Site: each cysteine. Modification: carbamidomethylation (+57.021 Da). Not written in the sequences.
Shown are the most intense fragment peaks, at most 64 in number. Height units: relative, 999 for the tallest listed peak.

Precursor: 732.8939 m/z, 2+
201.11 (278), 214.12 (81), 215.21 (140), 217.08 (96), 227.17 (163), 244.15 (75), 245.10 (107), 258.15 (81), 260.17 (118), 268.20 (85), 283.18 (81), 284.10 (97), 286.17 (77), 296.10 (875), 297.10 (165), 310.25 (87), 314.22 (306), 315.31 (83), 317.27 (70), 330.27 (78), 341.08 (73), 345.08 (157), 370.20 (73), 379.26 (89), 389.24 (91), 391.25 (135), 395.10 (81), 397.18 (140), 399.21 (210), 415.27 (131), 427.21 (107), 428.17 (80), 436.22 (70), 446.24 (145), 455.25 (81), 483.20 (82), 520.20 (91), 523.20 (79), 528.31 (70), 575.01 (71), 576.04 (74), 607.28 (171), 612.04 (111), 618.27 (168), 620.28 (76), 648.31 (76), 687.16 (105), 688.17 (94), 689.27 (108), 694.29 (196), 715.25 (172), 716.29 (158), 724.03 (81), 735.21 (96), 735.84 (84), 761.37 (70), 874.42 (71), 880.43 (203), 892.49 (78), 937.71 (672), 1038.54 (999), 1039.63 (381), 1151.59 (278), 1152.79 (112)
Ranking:
1. ISLITGWSSEMLK (near certain)
Mods: none
Precursor error: +2.6 ppm
Share of listed intensity explained: 47%
Cleavages seen: 10 of 12
Organism: Bacillus subtilis
Peak identities: 260.17 y2+ +LK; 391.25 y3+ +M; 520.20 y4+ +E; 607.28 y5+ +S; 694.29 y6+ +S; 880.43 y7+ +W; 1038.54 y9+ +TG; 1151.59 y10+ +I; 201.11 b2+ +IS; 314.22 b3+ +L; 427.21 b4+ +I; 528.31 b5+ +T; 296.10 b3-H2O+; 286.17 a3+; 399.21 a4+; 724.03 p-H2O++; 1039.63 y9+ iso1

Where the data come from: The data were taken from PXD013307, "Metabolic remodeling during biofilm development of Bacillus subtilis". Species sampled: Bacillus subtilis subsp. subtilis NCIB 3610 = ATCC 6051 = DSM 10. Experimental condition: strain: NCIB 3610; material: pellicle biofilm cells; time: 32 h. For digestion, trypsin was used. Dissociation method: HCD. Low-resolution MS/MS; allow 0.5 m/z on fragment masses.